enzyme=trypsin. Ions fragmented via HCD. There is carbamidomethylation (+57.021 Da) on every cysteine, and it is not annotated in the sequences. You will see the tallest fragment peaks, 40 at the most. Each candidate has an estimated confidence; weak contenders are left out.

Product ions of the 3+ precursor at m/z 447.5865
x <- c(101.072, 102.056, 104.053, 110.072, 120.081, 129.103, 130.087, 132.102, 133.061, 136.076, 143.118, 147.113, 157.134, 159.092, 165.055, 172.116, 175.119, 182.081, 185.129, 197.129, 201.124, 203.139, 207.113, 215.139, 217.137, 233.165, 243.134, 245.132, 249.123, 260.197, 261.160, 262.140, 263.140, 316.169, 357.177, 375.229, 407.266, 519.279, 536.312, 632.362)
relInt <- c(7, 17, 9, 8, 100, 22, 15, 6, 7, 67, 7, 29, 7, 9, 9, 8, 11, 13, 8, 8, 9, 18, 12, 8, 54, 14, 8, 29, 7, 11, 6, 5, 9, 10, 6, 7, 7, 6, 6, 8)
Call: ELNIEPSVVNVK
Confidence: 0.90
Modifications: none
Elemental formula: C59H101N15O20
Monoisotopic mass: 1339.7347 Da
Error: +2.2 ppm
Stretches of unproven order: E1-L2, I4-V11
Peak identities: {"147.113": "y1", "243.134": "b2", "357.177": "b3", "129.103": "y1-H2O", "130.087": "y1-NH3", "102.056": "a1", "215.139": "a2"}